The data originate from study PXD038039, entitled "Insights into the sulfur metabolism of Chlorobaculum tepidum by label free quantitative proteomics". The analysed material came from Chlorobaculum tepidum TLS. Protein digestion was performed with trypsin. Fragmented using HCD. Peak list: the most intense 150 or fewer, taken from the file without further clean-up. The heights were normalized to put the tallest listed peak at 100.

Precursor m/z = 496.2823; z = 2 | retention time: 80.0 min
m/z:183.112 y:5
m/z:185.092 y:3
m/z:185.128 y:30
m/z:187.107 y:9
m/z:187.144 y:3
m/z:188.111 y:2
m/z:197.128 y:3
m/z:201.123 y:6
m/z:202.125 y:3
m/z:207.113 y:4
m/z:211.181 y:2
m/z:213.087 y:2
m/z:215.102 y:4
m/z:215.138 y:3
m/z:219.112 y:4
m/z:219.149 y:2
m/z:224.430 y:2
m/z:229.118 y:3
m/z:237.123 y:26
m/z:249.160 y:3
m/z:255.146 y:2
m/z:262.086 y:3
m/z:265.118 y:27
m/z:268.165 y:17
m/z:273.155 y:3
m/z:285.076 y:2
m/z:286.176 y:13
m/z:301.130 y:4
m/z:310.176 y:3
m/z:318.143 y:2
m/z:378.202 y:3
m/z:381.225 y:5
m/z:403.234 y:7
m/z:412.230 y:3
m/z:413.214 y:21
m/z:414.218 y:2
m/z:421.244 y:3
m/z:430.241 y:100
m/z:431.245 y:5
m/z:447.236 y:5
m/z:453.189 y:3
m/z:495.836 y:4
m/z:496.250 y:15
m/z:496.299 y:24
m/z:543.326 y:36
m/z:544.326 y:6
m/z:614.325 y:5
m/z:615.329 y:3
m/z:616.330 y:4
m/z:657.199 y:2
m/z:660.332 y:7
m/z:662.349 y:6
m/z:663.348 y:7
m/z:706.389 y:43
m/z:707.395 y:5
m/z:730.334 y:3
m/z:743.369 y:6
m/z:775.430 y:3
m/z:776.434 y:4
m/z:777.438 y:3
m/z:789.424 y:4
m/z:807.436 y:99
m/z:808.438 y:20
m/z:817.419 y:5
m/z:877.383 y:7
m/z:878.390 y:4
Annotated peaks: 430.24 -> y4, 543.33 -> y5, 706.39 -> y6, 807.44 -> y7, 185.13 -> b2, 286.18 -> b3, 412.23 -> y4-H2O, 413.21 -> y4-NH3, 207.11 -> y4-NH3²⁺, 789.42 -> y7-H2O, 268.17 -> b3-H2O, 185.09 -> internal PS, 187.14 -> internal IT-CO, 197.13 -> internal IT-H2O, 215.14 -> internal IT, 237.12 -> internal TY-CO, 265.12 -> internal TY, 378.20 -> internal ITY, 414.22 -> y4-NH3 iso1, 431.25 -> y4 iso1, 544.33 -> y5 iso1, 707.40 -> y6 iso1, 808.44 -> y7 iso1
Proposed sequence: AITYIPSAR (99%)
Modified residues: none
Formula: C45H74N12O13
Precursor mass error: +0.2 ppm
Explained intensity: 70%
Backbone bonds with an ion: 4 of 8
Protein's organism: Chlorobaculum tepidum
Neutral mass: 990.550 Da